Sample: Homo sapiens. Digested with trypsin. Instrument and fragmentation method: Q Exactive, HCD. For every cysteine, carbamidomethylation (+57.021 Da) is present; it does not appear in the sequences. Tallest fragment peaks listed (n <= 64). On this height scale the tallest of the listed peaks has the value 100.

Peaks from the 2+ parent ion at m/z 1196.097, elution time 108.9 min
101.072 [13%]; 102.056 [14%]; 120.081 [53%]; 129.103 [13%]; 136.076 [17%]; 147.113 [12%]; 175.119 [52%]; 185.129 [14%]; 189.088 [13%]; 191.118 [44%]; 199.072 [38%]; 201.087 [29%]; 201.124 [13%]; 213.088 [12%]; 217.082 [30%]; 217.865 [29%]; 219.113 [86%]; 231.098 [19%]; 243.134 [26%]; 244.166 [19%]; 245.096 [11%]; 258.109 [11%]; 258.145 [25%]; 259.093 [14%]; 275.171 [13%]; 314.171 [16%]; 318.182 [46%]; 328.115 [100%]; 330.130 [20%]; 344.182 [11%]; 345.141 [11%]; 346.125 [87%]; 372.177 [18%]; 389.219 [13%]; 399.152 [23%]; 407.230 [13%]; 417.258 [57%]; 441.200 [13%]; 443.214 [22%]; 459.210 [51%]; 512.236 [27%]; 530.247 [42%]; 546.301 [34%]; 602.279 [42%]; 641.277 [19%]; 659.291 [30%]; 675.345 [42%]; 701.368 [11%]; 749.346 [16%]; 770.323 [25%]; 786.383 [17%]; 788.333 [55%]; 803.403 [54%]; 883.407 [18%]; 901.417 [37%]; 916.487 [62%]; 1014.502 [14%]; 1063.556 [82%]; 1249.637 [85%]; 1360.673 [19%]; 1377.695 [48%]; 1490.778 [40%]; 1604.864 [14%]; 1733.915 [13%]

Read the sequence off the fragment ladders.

Precursor m/z 1196.097 at 2+ works out to 2390.179 Da neutral mass.

y fragments, read from the C-terminus, starting with one water and one proton (19.018):
y1 175.119: +156.101 = R
y? 417.258: +242.139 = possibly E + L/I, or K + N (order not shown)
y? 546.301: +129.043 = E
y? 675.345: +129.044 = E
y? 803.403: +128.058 = Q
y? 916.487: +113.084 = L/I
y? 1063.556: +147.069 = F
y? 1249.637: +186.081 = W
y? 1377.695: +128.058 = Q
y? 1490.778: +113.083 = L/I
Subtract the last y ion from the whole peptide (MH+): 900.41 = an open gap

b series, read from the N-terminus, starting from a proton (1.007):
b2 217.082: +216.075 = possibly D + T, or E + S (order not shown)
b3 346.125: +129.043 = E
b4 459.210: +113.085 = L/I
b5 530.247: +71.037 = A
b6 659.291: +129.044 = E
b7 788.333: +129.042 = E
b8 901.417: +113.084 = L/I
b9 1014.502: +113.085 = L/I

The steps fix {216.075}ELAEELLQWFLQEE{242.139}R, where a mass stands for residues that they leave open. Each L may be isoleucine.

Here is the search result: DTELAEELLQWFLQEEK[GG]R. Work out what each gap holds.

216.075 Da is DT, whose residues add up to 216.075.
242.139 Da is K[GG], whose residues add up to 242.138.
Total: 2390.175 Da calculated, 2390.179 Da from the precursor.

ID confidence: 99%
Ion assignments:
101.072,immonium Q
102.056,immonium E
120.081,immonium F
175.119,y1
185.129,internal-LA
189.088,a2
199.072,b2-H2O
201.087,internal-AE
213.088,internal-TE-H2O
217.082,b2
231.098,internal-TE
243.134,internal-EL
258.109,internal-QE
259.093,internal-EE
314.171,internal-ELA
328.115,b3-H2O
330.130,internal-AEE
344.182,internal-TEL
346.125,b3
372.177,internal-EEL
389.219,internal-FLQ
417.258,y2
441.200,b4-H2O
443.214,internal-ELAE
459.210,b4
512.236,b5-H2O
530.247,b5
546.301,y3
641.277,b6-H2O
659.291,b6
675.345,y4
770.323,b7-H2O
786.383,y5-NH3
788.333,b7
803.403,y5
883.407,b8-H2O
901.417,b8
916.487,y6
1014.502,b9
1063.556,y7
1249.637,y8
1360.673,y9-NH3
1377.695,y9
1490.778,y10